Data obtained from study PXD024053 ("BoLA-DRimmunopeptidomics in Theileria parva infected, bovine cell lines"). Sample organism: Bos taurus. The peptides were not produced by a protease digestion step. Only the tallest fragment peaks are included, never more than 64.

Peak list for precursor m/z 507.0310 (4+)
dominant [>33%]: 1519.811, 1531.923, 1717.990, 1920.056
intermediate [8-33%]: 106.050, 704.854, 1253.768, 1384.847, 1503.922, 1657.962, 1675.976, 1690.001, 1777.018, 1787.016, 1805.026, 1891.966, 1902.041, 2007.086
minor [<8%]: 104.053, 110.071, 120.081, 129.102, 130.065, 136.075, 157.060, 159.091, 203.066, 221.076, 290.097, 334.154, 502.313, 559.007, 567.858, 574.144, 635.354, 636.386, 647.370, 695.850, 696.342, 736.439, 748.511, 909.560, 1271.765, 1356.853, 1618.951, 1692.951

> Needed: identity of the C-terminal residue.
Serine [S].

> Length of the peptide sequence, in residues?
A total of 16 residues.

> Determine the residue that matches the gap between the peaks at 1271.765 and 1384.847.
The spacing of 113.082 matches leucine or isoleucine (L/I), whose residue mass is 113.084.

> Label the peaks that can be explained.
y1+ +S (106.050); y2+ +D (221.076); b7+ (909.560); b9++ +PK (567.858); b10+ +H (1271.765); b10++ (636.386); b11+ +I (1384.847); b12+ +F (1531.923); b13+ +W (1717.990); b14+ +S (1805.026); b15+ +D (1920.056); y2-H2O+ (203.066); y3-H2O+ (290.097); b14-H2O+ (1787.016); b15-H2O+ (1902.041); a11+ (1356.853); a12+ (1503.922); a13+ (1690.001); int FW (334.154); imm(H) (110.071); imm(F) (120.081); imm(W) (159.091)

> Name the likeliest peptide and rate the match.
IRRIEIQPKHIFWSDS (0.99)